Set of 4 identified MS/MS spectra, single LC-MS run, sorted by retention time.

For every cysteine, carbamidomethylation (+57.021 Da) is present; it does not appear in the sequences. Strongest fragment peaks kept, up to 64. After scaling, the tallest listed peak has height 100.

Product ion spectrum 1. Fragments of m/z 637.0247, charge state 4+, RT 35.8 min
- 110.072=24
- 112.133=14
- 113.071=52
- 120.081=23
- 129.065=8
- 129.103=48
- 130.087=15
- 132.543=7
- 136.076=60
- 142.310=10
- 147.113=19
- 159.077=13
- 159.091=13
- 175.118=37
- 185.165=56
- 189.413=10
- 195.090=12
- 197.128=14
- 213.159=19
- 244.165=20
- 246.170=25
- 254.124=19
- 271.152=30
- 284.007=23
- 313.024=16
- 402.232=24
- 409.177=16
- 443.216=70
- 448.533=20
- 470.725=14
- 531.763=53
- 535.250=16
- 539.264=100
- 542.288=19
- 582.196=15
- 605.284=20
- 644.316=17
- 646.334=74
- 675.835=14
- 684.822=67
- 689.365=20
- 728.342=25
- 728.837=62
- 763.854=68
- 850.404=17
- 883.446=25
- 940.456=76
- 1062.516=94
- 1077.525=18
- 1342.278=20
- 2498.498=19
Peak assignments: imm. H at 110.072; imm. F at 120.081; int(GA) at 129.065; imm. Y at 136.076; int(AS) at 159.077; y1 at 175.118; int(GH) at 195.090; y3 at 443.216; y8(2+) at 470.725; y9(2+) at 539.264; y4 at 542.288; y12(2+) at 684.822; y5 at 689.365; y13(2+) at 728.342; y14(2+) at 763.854; y7 at 883.446; y8 at 940.456; y9 at 1077.525
Leading candidate: (+43.01)-M(+15.99)GGHGYGGAGDASSGFHGGHFVHMR
Match confidence: 0.90

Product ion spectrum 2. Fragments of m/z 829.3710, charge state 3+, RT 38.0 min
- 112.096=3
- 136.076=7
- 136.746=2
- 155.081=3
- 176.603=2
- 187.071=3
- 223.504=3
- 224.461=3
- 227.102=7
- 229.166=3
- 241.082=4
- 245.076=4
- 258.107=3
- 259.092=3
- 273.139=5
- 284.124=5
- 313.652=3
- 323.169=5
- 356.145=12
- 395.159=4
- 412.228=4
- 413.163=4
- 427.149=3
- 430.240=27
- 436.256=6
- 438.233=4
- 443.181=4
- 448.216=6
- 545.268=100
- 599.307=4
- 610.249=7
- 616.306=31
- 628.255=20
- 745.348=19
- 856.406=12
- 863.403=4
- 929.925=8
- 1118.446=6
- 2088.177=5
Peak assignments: imm. Y at 136.076; b2 at 155.081; int(AD) at 187.071; int(PE) at 227.102; int(EE-18) at 241.082; int(DE) at 245.076; int(AAD) at 258.107; int(EE) at 259.092; y5(2+) at 273.139; b3 at 284.124; int(QPP) at 323.169; int(PEE) at 356.145; b4-18 at 395.159; int(PGTR) at 412.228; b4 at 413.163; int(PPQL) at 436.256; y4 at 448.216; y5 at 545.268; b6-18 at 610.249; y6 at 616.306; b6 at 628.255; y7 at 745.348; y17(2+) at 929.925; y10 at 1118.446
Leading candidate: GPEESQPPQLYAADEEEAPGTRD
Match confidence: 0.90

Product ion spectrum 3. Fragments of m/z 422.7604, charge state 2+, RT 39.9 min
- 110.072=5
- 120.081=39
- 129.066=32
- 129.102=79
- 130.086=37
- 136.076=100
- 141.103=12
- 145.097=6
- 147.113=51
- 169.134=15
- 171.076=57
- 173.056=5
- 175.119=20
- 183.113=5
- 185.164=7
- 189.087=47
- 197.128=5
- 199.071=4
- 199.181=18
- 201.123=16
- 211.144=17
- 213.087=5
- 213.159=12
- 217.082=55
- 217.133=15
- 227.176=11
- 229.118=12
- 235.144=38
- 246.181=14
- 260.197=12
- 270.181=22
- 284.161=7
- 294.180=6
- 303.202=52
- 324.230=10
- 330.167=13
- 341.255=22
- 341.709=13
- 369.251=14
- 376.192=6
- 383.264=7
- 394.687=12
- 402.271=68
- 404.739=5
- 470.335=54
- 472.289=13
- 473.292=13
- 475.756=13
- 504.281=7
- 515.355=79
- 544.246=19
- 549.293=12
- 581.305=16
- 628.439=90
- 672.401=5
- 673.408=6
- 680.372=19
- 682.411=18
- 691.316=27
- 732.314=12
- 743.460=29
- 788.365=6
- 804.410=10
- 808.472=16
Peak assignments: y1-18 at 129.102; y1-17 at 130.086; y1 at 147.113; a2 at 189.087; b2-18 at 199.071; b2 at 217.082; y2 at 246.181; int(LVG) at 270.181; y3 at 303.202; b3 at 330.167; int(LVGV) at 369.251; int(ILVG) at 383.264; y4 at 402.271; y5 at 515.355; y6 at 628.439; y7 at 743.460
Leading candidate: TDILVGVK
Match confidence: 0.99

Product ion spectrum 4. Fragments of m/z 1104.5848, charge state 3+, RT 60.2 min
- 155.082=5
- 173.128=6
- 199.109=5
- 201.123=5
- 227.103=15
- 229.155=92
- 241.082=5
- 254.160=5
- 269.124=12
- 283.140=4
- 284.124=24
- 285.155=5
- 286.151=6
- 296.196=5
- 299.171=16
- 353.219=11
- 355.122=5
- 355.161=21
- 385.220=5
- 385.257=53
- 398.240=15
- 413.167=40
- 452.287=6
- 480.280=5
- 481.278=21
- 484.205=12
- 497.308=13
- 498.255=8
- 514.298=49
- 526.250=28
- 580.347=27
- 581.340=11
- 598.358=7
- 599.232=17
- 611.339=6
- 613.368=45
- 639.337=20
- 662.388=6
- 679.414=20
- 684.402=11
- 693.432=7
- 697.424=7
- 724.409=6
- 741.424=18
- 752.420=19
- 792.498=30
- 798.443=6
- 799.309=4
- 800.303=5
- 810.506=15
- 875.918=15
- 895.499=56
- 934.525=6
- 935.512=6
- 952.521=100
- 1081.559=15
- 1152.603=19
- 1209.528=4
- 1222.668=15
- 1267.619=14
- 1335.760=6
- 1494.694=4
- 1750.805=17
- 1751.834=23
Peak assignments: int(PG) at 155.082; a2 at 173.128; int(PE-28) at 199.109; b2 at 201.123; int(PE) at 227.103; y2 at 229.155; int(RP) at 254.160; int(GPGG) at 269.124; int(PGGA) at 283.140; int(PGE) at 284.124; int(GQV) at 285.155; int(ER) at 286.151; b3-18 at 296.196; int(LGQ) at 299.171; b4-18 at 353.219; int(PEQ) at 355.161; int(VER) at 385.220; y3 at 385.257; int(VLGQ) at 398.240; int(PGEE) at 413.167; b5-18 at 481.278; int(PEQE) at 484.205; y4 at 514.298; int(PGEEL) at 526.250; b6-18 at 580.347; b6 at 598.358; int(PEQED) at 599.232; y5 at 613.368; int(PGEELL) at 639.337; b7-18 at 679.414; y6 at 684.402; b7 at 697.424; y7-17 at 724.409; y7 at 741.424; b8-18 at 792.498; y8 at 798.443; b8 at 810.506; y17(2+) at 875.918; y9 at 895.499; y10 at 952.521; y11 at 1081.559; y12 at 1152.603; b12 at 1222.668; y13 at 1267.619; b13 at 1335.760; y17 at 1750.805
Leading candidate: TVLGQVVLPGEELLLPEQEDAEGPGGAVERPL
Match confidence: 0.99

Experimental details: organism=Homo sapiens. MS/MS fragmentation: HCD.